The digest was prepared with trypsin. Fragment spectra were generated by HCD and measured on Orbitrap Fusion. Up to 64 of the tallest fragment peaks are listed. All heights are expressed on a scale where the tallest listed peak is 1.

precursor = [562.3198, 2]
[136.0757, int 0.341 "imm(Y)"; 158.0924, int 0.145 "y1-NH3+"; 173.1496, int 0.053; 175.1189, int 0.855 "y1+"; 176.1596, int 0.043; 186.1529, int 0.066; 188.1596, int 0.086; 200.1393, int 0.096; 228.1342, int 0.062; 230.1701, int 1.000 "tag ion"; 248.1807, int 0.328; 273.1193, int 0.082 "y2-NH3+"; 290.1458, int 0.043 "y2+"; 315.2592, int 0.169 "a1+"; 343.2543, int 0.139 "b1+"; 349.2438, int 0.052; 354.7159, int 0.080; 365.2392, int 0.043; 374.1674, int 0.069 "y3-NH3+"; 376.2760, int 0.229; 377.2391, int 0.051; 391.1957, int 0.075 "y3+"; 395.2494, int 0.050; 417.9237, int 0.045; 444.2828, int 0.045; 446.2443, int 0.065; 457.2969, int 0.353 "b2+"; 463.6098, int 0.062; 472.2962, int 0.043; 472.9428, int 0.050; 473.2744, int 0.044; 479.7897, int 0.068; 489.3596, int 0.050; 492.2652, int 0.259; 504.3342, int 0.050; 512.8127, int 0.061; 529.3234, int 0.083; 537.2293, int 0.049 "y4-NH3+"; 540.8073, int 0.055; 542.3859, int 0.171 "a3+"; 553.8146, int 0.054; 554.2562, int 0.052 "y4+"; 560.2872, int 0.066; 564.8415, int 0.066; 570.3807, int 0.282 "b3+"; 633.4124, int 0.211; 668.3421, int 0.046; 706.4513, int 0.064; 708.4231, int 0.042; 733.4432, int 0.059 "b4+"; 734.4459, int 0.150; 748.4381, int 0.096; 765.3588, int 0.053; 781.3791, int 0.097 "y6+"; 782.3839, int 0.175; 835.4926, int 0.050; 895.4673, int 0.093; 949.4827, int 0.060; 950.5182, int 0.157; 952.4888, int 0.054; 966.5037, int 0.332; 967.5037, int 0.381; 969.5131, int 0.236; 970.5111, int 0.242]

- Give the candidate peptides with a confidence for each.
  1. [TMT6plex]-INLYTDR, 99%